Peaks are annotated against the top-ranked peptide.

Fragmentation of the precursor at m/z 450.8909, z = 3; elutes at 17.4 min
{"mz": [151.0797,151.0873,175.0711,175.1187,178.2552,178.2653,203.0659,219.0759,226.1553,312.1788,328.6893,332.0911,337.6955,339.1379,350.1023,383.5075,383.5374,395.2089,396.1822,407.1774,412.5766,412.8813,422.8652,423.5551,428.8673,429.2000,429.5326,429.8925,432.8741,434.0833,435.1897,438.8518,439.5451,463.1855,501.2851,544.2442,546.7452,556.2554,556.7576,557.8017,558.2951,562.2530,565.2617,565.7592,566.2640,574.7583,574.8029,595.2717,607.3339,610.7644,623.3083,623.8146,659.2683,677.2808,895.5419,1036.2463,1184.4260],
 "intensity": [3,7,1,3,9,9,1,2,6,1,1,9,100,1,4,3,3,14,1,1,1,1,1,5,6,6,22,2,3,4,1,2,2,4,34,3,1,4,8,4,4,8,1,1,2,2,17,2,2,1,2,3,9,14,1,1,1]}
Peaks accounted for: 175.1187 is y(1), 312.1788 is y(2), 337.6955 is y(5)++, 395.2089 is y(6)++, 501.2851 is y(8)++, 574.8029 is y(9)++, 383.5374 is y(9)+++, 203.0659 is b(2), 350.1023 is b(3), 463.1855 is b(4), 562.2530 is b(5), 677.2808 is b(6), 332.0911 is b(3)-H2O, 544.2442 is b(5)-H2O, 659.2683 is b(6)-H2O, 175.0711 is a(2), 435.1897 is a(4), 226.1553 is internal-PK
Best candidate: DSM(+15.99)LVDPKHHR - high
Mods: oxidation on M3; Formula: C56H91N19O18S; Mass error: -0.1 ppm; Intensity explained: 64%; Neutral mass: 1349.651 Da; Order taken from the database: D1-S2, P7-H9

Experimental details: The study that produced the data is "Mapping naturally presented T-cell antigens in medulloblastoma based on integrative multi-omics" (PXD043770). Sample: Homo sapiens. Recorded for this sample: material: brain tumor tissue; clinical group: medulloblastoma; extract: HLA class I immunoprecipitation (W6/32). Peptides analyzed as is, no protease digest. The instrument in this experiment was Orbitrap Fusion Lumos; ions were fragmented by CID.